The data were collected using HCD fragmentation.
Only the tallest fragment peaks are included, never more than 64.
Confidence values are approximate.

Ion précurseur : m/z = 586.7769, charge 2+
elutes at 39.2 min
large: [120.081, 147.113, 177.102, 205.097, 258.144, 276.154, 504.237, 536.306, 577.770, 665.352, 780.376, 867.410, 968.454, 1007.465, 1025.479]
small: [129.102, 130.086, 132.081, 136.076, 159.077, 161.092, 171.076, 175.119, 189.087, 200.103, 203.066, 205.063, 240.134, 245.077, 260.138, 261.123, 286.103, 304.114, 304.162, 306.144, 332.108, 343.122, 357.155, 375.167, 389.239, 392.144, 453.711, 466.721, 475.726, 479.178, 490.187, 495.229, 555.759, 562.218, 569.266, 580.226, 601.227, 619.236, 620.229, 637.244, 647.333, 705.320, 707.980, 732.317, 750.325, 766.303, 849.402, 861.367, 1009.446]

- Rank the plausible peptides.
  FGTSDEFIEK (confidence 99%)

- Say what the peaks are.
  120.081 immonium F | 1025.479 y9 | 867.410 y7 | 504.237 y9-H2O++ | 968.454 y8 | 780.376 y6 | 205.097 b2 | 665.352 y5 | 177.102 a2 | 258.144 y2-H2O | 276.154 y2 | 536.306 y4 | 147.113 y1 | 577.770 p-H2O++ | 1007.465 y9-H2O | 389.239 y3 | 306.144 b3 | 129.102 y1-H2O | 130.086 y1-NH3 | 619.236 b6-H2O | 475.726 y8-H2O++ | 479.178 internal-SDEF | 392.144 internal-DEF | 171.076 internal-TS-H2O | 766.303 b7-H2O | 332.108 internal-SDE | 647.333 y5-H2O | 637.244 b6 | 490.187 b5-H2O | 159.077 internal-GT | 161.092 internal-TS-CO | 375.167 b4-H2O | 189.087 internal-TS | 245.077 internal-DE | 849.402 y7-H2O | 304.114 internal-TSD | 286.103 internal-TSD-H2O | 203.066 internal-SD